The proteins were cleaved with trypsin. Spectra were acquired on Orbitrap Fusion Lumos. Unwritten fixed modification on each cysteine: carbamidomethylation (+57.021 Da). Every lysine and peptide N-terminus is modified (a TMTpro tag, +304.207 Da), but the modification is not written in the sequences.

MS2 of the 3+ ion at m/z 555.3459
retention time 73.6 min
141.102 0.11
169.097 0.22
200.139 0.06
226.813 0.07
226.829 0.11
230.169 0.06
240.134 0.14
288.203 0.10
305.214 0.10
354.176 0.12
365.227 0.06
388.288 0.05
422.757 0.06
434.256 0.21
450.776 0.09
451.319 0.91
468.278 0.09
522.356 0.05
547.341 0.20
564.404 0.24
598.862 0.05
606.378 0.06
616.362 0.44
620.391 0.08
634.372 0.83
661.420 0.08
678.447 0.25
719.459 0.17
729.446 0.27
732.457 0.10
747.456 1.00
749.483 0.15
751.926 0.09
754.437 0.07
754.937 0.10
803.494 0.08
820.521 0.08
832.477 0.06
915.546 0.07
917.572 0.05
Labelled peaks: [(451.319, "y1"), (564.404, "y2"), (678.447, "y3"), (749.483, "y4"), (820.521, "y5"), (917.572, "y6"), (434.256, "b1"), (547.341, "b2"), (634.372, "b3"), (747.456, "b4"), (915.546, "b6"), (661.420, "y3-NH3"), (732.457, "y4-NH3"), (803.494, "y5-NH3"), (450.776, "y6-NH3²⁺"), (616.362, "b3-H2O"), (729.446, "b4-H2O"), (606.378, "a3"), (719.459, "a4"), (141.102, "int PA-CO"), (169.097, "int PA"), (240.134, "int PAA"), (354.176, "int PAAN"), (305.214, "whole tag")]
Possible sequences:
  ELSLPAANLK [confident, 99%]
Mods: only the fixed ones; Monoisotopic mass: 1663.0166 Da; Precursor error: -0.4 ppm; Intensity explained: 84%; Backbone bonds with an ion: 9 of 9; Measured neutral mass: 1663.016 Da; Order taken from the database: none